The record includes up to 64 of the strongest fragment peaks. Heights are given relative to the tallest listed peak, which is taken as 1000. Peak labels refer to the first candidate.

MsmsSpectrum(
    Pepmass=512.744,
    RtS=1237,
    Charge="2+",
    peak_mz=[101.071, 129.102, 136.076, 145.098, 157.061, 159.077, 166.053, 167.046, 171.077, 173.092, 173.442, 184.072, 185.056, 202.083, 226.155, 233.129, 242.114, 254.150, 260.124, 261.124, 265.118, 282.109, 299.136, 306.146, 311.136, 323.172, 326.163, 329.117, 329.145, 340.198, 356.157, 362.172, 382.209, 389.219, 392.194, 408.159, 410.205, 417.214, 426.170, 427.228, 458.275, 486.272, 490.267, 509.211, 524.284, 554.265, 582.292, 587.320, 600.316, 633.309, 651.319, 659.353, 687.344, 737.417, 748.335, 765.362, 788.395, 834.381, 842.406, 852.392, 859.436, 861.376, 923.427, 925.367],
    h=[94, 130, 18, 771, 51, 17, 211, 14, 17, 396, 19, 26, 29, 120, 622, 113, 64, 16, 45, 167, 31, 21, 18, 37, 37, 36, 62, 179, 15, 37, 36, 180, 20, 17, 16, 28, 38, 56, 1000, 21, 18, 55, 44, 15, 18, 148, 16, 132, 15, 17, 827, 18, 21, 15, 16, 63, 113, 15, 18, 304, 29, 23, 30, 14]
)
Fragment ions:
mz,ion
136.076,imm. Y
145.098,a2+
159.077,internal AS
166.053,y1+
173.092,b2+
184.072,internal SN-H2O
202.083,internal SN
226.155,internal PK
233.129,internal PY-CO
242.114,b3-H2O+
260.124,b3+
261.124,internal PY
265.118,y2-CH4SO+
299.136,internal SNP
326.163,y5++
329.117,y2+
340.198,internal NPK
356.157,b4-H2O+
362.172,y3-CH4SO+
389.219,internal KPY
408.159,y3-H2O+
426.170,y3+
427.228,internal SNPK
486.272,internal PKPY
490.267,y4-CH4SO+
554.265,y4+
582.292,b6-NH3+
587.320,y5-CH4SO+
651.319,y5+
748.335,y6-NH3+
765.362,y6+
788.395,y7-CH4SO+
834.381,y7-H2O+
842.406,b8-NH3+
852.392,y7+
859.436,b8+
923.427,y8+
Putative IDs:
#1 TASNPKPYM(ox)	very high, 99%
Modified residues: oxidation on M9; Explained intensity: 88%; Bonds covered: 8 of 8; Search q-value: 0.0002; From protein: DmX-like protein 2 (DMXL2, Q8TDJ6); Position in protein: 2838-2846; Taxon: Homo sapiens; Measured neutral mass: 1023.473 Da; Order not shown by the fragments: none

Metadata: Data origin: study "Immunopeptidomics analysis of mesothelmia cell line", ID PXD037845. Sampled organism(s): Homo sapiens. There was no protease digestion in this experiment. Data acquired on Orbitrap Fusion.